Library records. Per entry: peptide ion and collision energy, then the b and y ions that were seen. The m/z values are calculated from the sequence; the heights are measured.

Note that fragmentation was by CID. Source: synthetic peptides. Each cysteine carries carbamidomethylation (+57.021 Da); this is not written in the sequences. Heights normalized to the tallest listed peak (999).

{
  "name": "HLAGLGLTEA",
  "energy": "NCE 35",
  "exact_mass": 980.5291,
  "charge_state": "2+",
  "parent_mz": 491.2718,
  "peak_list": [[219.098, 26, "y2"], [251.150, 5, "b2"], [275.161, 18, "b6^2"], [320.145, 41, "y3"], [322.187, 13, "b3"], [331.703, 20, "b7^2"], [379.209, 10, "b4"], [382.227, 88, "b8^2"], [446.748, 999, "b9^2"], [549.314, 17, "b6"], [660.356, 5, "y7"], [662.398, 71, "b7"], [731.393, 4, "y8"], [763.446, 204, "b8"], [844.477, 1, "y9"], [892.489, 24, "b9"]]
}

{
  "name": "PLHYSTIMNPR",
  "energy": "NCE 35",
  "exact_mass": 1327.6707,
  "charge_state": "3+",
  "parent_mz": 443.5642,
  "peak_list": [[175.119, 25, "y1"], [193.611, 14, "y3^2"], [211.144, 8, "b2"], [256.137, 29, "b4^2"], [259.131, 176, "y4^2"], [272.172, 161, "y2"], [299.653, 155, "b5^2"], [315.673, 102, "y5^2"], [348.203, 39, "b3"], [350.177, 111, "b6^2"], [366.197, 51, "y6^2"], [386.215, 392, "y3"], [406.719, 342, "b7^2"], [472.239, 78, "b8^2"], [491.245, 24, "y8^2"], [511.266, 51, "b4"], [517.255, 999, "y4"], [529.260, 111, "b9^2"], [559.774, 30, "y9^2"], [577.787, 5, "b10^2"], [598.298, 62, "b5"], [616.316, 14, "y10^2"], [630.339, 150, "y5"], [699.346, 216, "b6"], [731.387, 85, "y6"], [812.430, 147, "b7"], [818.419, 9, "y7"], [943.471, 8, "b8"], [1057.514, 1, "b9"]]
}

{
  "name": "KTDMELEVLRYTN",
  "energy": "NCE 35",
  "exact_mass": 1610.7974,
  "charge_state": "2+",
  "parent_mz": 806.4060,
  "peak_list": [[230.150, 12, "b2"], [234.108, 1, "y2"], [345.177, 143, "b3"], [383.216, 11, "y6^2"], [397.172, 52, "y3"], [424.197, 12, "b7^2"], [473.731, 15, "b8^2"], [476.217, 61, "b4"], [504.280, 31, "y8^2"], [530.273, 18, "b9^2"], [553.273, 503, "y4"], [605.260, 190, "b5"], [608.324, 226, "b10^2"], [634.321, 60, "y10^2"], [666.357, 491, "y5"], [689.855, 333, "b11^2"], [691.835, 111, "y11^2"], [718.344, 397, "b6"], [740.379, 999, "b12^2"], [742.359, 121, "y12^2"], [765.425, 551, "y6"], [847.387, 257, "b7"], [894.468, 501, "y7"], [946.455, 289, "b8"], [1007.552, 584, "y8"], [1059.539, 318, "b9"], [1136.595, 278, "y9"], [1215.640, 165, "b10"], [1267.635, 317, "y10"], [1378.703, 28, "b11"], [1382.662, 250, "y11"], [1479.751, 7, "b12"], [1483.710, 366, "y12"]]
}

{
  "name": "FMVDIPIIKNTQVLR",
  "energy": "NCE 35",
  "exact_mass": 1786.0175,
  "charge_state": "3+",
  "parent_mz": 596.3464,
  "peak_list": [[175.119, 2, "y1"], [194.139, 1, "y3^2"], [258.169, 2, "y4^2"], [279.116, 86, "b2"], [288.203, 2, "y2"], [308.692, 1, "y5^2"], [365.714, 1, "y6^2"], [378.185, 20, "b3"], [387.271, 8, "y3"], [486.303, 28, "y8^2"], [493.212, 14, "b4"], [515.330, 13, "y4"], [529.309, 14, "b9^2"], [542.846, 9, "y9^2"], [591.372, 22, "y10^2"], [606.296, 18, "b5"], [616.378, 7, "y5"], [636.855, 11, "b11^2"], [647.914, 68, "y11^2"], [700.884, 7, "b12^2"], [703.348, 27, "b6"], [705.427, 241, "y12^2"], [730.421, 29, "y6"], [750.418, 30, "b13^2"], [754.962, 999, "y13^2"], [806.960, 8, "b14^2"], [816.432, 13, "b7"], [820.482, 82, "y14^2"], [858.516, 11, "y7"], [929.516, 12, "b8"], [971.600, 6, "y8"], [1057.611, 1, "b9"], [1084.684, 1, "y9"], [1171.654, 1, "b10"], [1181.736, 1, "y10"]]
}

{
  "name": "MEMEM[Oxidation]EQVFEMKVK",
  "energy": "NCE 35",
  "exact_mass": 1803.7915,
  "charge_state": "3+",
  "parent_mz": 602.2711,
  "peak_list": [[246.181, 10, "y2"], [253.162, 5, "y4^2"], [261.090, 113, "b2"], [317.683, 8, "y5^2"], [374.276, 19, "y3"], [391.217, 46, "y6^2"], [392.131, 14, "b3"], [504.781, 26, "y8^2"], [505.317, 47, "y4"], [521.173, 52, "b4"], [569.302, 31, "y9^2"], [634.359, 54, "y5"], [642.820, 24, "y10^2"], [668.209, 24, "b5"], [707.341, 117, "y11^2"], [772.862, 999, "y12^2"], [780.316, 11, "b12^2"], [781.428, 130, "y6"], [797.251, 36, "b6"], [829.850, 61, "b13^2"], [837.383, 420, "y13^2"], [880.496, 33, "y7"], [925.310, 38, "b7"], [1008.555, 12, "y8"], [1024.378, 19, "b8"], [1137.597, 2, "y9"], [1171.447, 1, "b9"], [1300.489, 3, "b10"], [1431.530, 2, "b11"]]
}

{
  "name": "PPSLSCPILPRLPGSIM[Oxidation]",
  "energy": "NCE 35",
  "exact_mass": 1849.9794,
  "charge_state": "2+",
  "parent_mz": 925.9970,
  "peak_list": [[279.137, 5, "y2"], [282.145, 30, "b3"], [366.169, 13, "y3"], [395.229, 131, "b4"], [423.191, 6, "y4"], [443.744, 1, "y8^2"], [482.261, 104, "b5"], [500.286, 14, "y9^2"], [520.244, 156, "y5"], [556.828, 9, "y10^2"], [605.355, 23, "y11^2"], [609.837, 15, "b11^2"], [633.328, 50, "y6"], [642.292, 172, "b6"], [666.379, 44, "b12^2"], [714.905, 21, "b13^2"], [728.886, 9, "y13^2"], [739.344, 23, "b7"], [743.416, 45, "b14^2"], [785.428, 12, "y14^2"], [786.932, 202, "b15^2"], [789.429, 35, "y7"], [828.944, 46, "y15^2"], [843.474, 298, "b16^2"], [852.428, 305, "b8"], [877.471, 267, "y16^2"], [886.482, 999, "y8"], [965.512, 573, "b9"], [999.566, 232, "y9"], [1062.565, 18, "b10"], [1112.650, 55, "y10"], [1209.702, 794, "y11"], [1218.666, 77, "b11"], [1331.750, 248, "b12"], [1369.733, 140, "y12"], [1428.803, 1, "b13"], [1456.765, 135, "y13"], [1485.825, 9, "b14"], [1569.849, 40, "y14"], [1572.857, 9, "b15"], [1656.881, 37, "y15"], [1685.941, 9, "b16"], [1753.934, 10, "y16"]]
}

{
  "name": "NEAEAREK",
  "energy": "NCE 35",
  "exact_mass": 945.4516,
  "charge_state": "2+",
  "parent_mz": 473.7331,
  "peak_list": [[147.113, 29, "y1"], [244.093, 384, "b2"], [252.150, 6, "y4^2"], [276.155, 28, "y2"], [315.130, 192, "b3"], [336.159, 3, "b6^2"], [352.190, 244, "y6^2"], [416.712, 216, "y7^2"], [432.257, 76, "y3"], [503.294, 372, "y4"], [515.210, 6, "b5"], [632.336, 430, "y5"], [671.311, 94, "b6"], [703.373, 999, "y6"], [800.353, 136, "b7"], [832.416, 18, "y7"]]
}

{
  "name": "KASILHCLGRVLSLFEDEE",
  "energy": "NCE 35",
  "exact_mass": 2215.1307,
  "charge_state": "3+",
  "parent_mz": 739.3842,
  "peak_list": [[257.173, 1, "b5^2"], [277.103, 29, "y2"], [287.171, 2, "b3"], [325.703, 7, "b6^2"], [392.130, 69, "y3"], [400.255, 5, "b4"], [405.718, 13, "b7^2"], [462.260, 18, "b8^2"], [490.771, 6, "b9^2"], [513.340, 10, "b5"], [521.173, 93, "y4"], [568.821, 38, "b10^2"], [618.356, 62, "b11^2"], [618.809, 62, "y10^2"], [647.320, 160, "y11^2"], [650.398, 66, "b6"], [668.241, 132, "y5"], [674.898, 471, "b12^2"], [718.414, 215, "b13^2"], [774.956, 538, "b14^2"], [781.325, 35, "y6"], [783.877, 15, "y13^2"], [810.429, 5, "b7"], [848.490, 694, "b15^2"], [852.406, 26, "y14^2"], [868.357, 72, "y7"], [908.949, 14, "y15^2"], [913.011, 784, "b16^2"], [923.513, 9, "b8"], [965.491, 6, "y16^2"], [970.525, 820, "b17^2"], [980.535, 10, "b9"], [981.441, 19, "y8"], [1009.007, 41, "y17^2"], [1035.046, 999, "b18^2"], [1044.525, 121, "y18^2"], [1080.510, 7, "y9"], [1136.636, 2, "b10"], [1235.704, 4, "b11"], [1236.611, 6, "y10"], [1293.632, 9, "y11"], [1348.788, 5, "b12"], [1406.716, 3, "y12"], [1548.904, 1, "b14"], [1566.747, 2, "y13"], [1703.806, 1, "y14"]]
}

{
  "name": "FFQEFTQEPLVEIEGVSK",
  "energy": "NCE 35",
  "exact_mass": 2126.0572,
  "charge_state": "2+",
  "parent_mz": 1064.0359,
  "peak_list": [[333.213, 12, "y3"], [390.235, 124, "y4"], [423.203, 85, "b3"], [487.282, 10, "y9^2"], [519.277, 182, "y5"], [552.245, 171, "b4"], [600.330, 39, "y11^2"], [632.361, 265, "y6"], [664.359, 51, "y12^2"], [699.314, 262, "b5"], [714.883, 15, "y13^2"], [761.404, 584, "y7"], [788.417, 50, "y14^2"], [800.361, 284, "b6"], [860.472, 205, "y8"], [916.967, 187, "y16^2"], [928.420, 287, "b7"], [973.556, 59, "y9"], [990.502, 88, "y17^2"], [1070.609, 522, "y10"], [1154.515, 28, "b9"], [1199.652, 999, "y11"], [1267.599, 80, "b10"], [1327.710, 576, "y12"], [1366.668, 337, "b11"], [1428.758, 838, "y13"], [1495.710, 138, "b12"], [1575.826, 288, "y14"], [1608.794, 61, "b13"], [1704.869, 178, "y15"], [1737.837, 67, "b14"], [1794.859, 14, "b15"], [1832.928, 10, "y16"], [1893.927, 207, "b16"], [1979.996, 3, "y17"], [1980.959, 29, "b17"]]
}

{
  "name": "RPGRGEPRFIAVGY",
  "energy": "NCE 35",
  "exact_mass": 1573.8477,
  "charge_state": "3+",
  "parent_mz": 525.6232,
  "peak_list": [[156.095, 1, "b3^2"], [182.081, 199, "y1"], [234.146, 76, "b4^2"], [239.103, 310, "y2"], [254.161, 84, "b2"], [262.656, 66, "b5^2"], [311.183, 34, "b3"], [327.178, 999, "b6^2"], [338.171, 43, "y3"], [409.208, 26, "y4"], [413.235, 469, "y7^2"], [453.754, 60, "b8^2"], [467.284, 28, "b4"], [524.305, 1, "b5"], [526.282, 1, "y9^2"], [527.289, 6, "b9^2"], [554.793, 17, "y10^2"], [583.831, 64, "b10^2"], [619.349, 427, "b11^2"], [653.348, 64, "b6"], [661.354, 337, "y12^2"], [668.883, 367, "b12^2"], [669.361, 365, "y6"], [697.394, 401, "b13^2"], [709.881, 450, "y13^2"], [750.401, 87, "b7"], [825.462, 6, "y7"], [906.502, 3, "b8"], [922.515, 681, "y8"], [1051.557, 8, "y9"], [1053.570, 1, "b9"], [1108.579, 49, "y10"], [1237.691, 2, "b11"], [1264.680, 1, "y11"], [1321.701, 1, "y12"]]
}

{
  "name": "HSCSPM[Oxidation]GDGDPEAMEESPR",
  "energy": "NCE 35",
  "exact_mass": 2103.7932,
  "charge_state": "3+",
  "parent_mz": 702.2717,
  "peak_list": [[225.098, 22, "b2"], [236.584, 9, "b4^2"], [272.172, 95, "y2"], [285.110, 12, "b5^2"], [309.148, 8, "y5^2"], [359.204, 219, "y3"], [374.668, 36, "y6^2"], [385.129, 60, "b3"], [387.139, 99, "b7^2"], [410.187, 29, "y7^2"], [444.652, 100, "b8^2"], [472.161, 119, "b4"], [473.163, 98, "b9^2"], [488.246, 202, "y4"], [523.235, 999, "y9^2"], [530.677, 158, "b10^2"], [569.214, 63, "b5"], [579.203, 66, "b11^2"], [609.259, 97, "y11^2"], [617.289, 405, "y5"], [643.724, 181, "b12^2"], [666.772, 224, "y12^2"], [679.243, 420, "b13^2"], [695.283, 37, "y13^2"], [716.249, 138, "b6"], [744.763, 304, "b14^2"], [748.329, 232, "y6"], [773.271, 33, "b7"], [809.284, 110, "b15^2"], [817.327, 54, "y15^2"], [819.367, 161, "y7"], [860.843, 234, "y16^2"], [873.806, 342, "b16^2"], [888.297, 58, "b8"], [917.322, 232, "b17^2"], [940.858, 19, "y17^2"], [945.319, 48, "b9"], [948.409, 46, "y8"], [965.848, 22, "b18^2"], [984.374, 11, "y18^2"], [1045.462, 334, "y9"], [1060.346, 479, "b10"], [1157.399, 6, "b11"], [1160.489, 27, "y10"], [1217.510, 12, "y11"], [1286.441, 17, "b12"], [1357.478, 26, "b13"], [1389.559, 11, "y13"]]
}